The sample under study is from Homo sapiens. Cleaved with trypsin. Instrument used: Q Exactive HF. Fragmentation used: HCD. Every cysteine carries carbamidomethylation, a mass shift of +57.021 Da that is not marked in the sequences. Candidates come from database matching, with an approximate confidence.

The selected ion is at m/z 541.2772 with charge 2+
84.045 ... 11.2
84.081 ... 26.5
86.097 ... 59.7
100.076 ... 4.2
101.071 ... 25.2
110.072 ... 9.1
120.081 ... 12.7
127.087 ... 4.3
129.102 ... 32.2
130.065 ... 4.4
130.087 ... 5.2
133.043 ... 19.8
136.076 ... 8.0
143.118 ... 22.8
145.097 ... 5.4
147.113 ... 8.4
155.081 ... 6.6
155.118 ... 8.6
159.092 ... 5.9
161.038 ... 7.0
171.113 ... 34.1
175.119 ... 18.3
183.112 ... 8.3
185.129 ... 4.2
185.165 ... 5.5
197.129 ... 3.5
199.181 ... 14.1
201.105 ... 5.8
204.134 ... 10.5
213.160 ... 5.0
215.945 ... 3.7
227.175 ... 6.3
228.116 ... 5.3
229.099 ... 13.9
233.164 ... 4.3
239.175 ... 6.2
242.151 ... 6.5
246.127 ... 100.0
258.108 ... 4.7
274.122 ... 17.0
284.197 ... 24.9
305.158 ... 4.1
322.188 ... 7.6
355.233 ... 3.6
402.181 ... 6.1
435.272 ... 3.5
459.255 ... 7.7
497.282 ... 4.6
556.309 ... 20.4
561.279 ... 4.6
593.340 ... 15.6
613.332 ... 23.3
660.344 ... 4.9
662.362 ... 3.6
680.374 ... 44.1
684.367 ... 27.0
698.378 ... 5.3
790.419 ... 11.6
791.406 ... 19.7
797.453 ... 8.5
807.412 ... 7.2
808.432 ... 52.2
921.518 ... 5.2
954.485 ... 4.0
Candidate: CLQSGTLFR
Est. probability: 0.99
Modifications: only the fixed ones; Mass error: +1.1 ppm; Explained intensity: 50%; Backbone bonds with an ion: 7 of 8; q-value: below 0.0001; From protein: Calpain-1 catalytic subunit (CAPN1, P07384); Residues: 49-57; Species: Homo sapiens; Precursor neutral mass: 1080.540 Da
Ion assignments: 246.127 a(2); 86.097 imm L/I; 808.432 y(7); 680.374 y(6); 101.071 imm Q; 133.043 a(1); 791.406 y(7)-NH3; 175.119 y(1); 274.122 b(2); 593.340 y(5); 120.081 imm F; 790.419 y(7)-H2O; 84.045 imm Q-NH3; 322.188 y(2); 242.151 internal-LQ; 402.181 b(3); 921.518 y(8); 305.158 y(2)-NH3; 662.362 y(6)-H2O; 435.272 y(3)